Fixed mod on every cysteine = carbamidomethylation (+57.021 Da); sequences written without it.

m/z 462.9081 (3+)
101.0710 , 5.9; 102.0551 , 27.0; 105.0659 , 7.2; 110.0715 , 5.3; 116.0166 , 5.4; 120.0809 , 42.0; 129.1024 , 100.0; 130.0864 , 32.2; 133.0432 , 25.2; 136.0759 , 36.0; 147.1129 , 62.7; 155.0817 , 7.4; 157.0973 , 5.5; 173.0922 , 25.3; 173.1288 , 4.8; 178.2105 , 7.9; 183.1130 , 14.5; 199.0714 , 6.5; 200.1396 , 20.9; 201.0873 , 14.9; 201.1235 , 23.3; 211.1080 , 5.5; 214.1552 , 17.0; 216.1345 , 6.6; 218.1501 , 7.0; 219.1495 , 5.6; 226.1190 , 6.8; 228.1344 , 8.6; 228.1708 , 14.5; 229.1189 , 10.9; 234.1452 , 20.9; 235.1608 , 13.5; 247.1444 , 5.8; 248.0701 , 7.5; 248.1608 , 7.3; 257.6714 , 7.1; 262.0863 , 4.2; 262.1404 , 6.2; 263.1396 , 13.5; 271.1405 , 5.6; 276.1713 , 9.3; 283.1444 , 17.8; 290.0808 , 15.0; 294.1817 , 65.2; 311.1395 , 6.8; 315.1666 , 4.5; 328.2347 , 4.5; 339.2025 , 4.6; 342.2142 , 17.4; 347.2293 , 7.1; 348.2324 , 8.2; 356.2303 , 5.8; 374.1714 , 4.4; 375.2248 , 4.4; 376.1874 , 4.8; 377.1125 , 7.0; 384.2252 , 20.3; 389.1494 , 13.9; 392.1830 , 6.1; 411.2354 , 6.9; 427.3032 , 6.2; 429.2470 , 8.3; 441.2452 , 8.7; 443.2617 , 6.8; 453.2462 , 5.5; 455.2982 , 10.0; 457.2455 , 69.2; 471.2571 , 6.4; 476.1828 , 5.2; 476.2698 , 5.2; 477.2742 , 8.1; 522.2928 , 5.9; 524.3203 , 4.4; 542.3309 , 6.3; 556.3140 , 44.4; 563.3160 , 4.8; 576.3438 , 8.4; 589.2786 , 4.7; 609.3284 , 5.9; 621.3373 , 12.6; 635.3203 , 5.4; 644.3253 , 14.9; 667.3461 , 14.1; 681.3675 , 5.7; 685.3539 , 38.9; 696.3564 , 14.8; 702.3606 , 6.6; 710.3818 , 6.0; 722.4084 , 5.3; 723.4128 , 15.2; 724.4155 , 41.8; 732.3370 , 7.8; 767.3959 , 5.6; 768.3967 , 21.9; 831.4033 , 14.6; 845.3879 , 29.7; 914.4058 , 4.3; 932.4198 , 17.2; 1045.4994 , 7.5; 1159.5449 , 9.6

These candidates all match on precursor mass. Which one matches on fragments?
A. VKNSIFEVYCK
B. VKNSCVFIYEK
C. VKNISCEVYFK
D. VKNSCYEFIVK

C, which is VKNISCEVYFK. Matched b and y fragment ions: 9 for A, 8 for B, 16 for C and 8 for D.

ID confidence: 0.99
What each peak is: y1 147.11 | y2 294.18 | y3 457.25 | y4 556.31 | y5 685.35 | y6 845.39 | y7 932.42 | y8 1045.50 | y9 1159.54 | y10 2+ 644.33 | b2 228.17 | b3 342.21 | b4 455.30 | b5 542.33 | b6 702.36 | b7 831.40 | y1-H2O 129.10 | y1-NH3 130.09 | y2-H2O 276.17 | y5-H2O 667.35 | y7-H2O 914.41 | y10-H2O 2+ 635.32 | b4-H2O 2+ 219.15 | b5-H2O 524.32 | a4 427.30 | int. IS-CO 173.13 | int. IS-H2O 183.11 | int. NI-CO 200.14 | int. IS 201.12 | int. EV-H2O 211.11 | int. NI 228.13 | int. EV 229.12 | int. SC 248.07 | int. CE-CO 262.09 | int. VY 263.14 | int. YF-CO 283.14 | int. CE 290.08 | int. YF 311.14 | int. NIS 315.17 | int. KNI 356.23 | int. EVY-H2O 374.17 | int. SCE 377.11 | int. CEV 389.15 | int. EVY 392.18 | int. KNIS 443.26 | int. SCEV 476.18 | Imm-E 102.06 | Imm-F 120.08 | Imm-C(cam) 133.04 | Imm-Y 136.08